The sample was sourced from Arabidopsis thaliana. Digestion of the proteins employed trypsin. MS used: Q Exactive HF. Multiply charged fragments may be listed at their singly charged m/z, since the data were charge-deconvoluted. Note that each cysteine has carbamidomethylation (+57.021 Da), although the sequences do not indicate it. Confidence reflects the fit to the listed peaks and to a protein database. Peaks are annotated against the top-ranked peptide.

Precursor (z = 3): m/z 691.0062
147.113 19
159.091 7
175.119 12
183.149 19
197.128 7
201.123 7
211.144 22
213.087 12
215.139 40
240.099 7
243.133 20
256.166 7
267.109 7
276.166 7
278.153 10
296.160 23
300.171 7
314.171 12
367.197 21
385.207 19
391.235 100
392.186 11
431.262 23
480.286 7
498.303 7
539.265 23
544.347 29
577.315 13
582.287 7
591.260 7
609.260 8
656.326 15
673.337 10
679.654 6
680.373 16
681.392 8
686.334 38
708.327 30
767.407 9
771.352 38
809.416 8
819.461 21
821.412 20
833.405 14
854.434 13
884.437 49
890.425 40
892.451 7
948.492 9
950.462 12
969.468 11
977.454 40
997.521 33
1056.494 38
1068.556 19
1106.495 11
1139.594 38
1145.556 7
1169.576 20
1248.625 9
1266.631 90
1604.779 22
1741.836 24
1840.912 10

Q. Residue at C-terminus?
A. Lysine (K).

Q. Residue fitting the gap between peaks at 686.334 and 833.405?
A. Gap 147.071: phenylalanine (F), residue mass 147.068.

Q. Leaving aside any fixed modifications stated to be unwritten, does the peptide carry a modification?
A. The answer is no.

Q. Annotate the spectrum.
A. y1 +K 147.11, y2 +M 278.15, y4 +FN 539.27, y5 +F 686.33, y6 +F 833.41, y7 +G 890.43, y8 +S 977.45, y9 +E 1106.50, y13 1604.78, y14 +H 1741.84, y15 +V 1840.91, b2-H2O 213.09, b5-H2O 577.32, b10-H2O^2 582.29

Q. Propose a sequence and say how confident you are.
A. {"ETVHKLEQESGFFFNMK": "99%"}

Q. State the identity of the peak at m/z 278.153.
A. The identity of the m/z 278.153 peak is y2: the last 2 residues (MK), charge 1+.

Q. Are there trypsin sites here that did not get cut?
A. 1: after K5.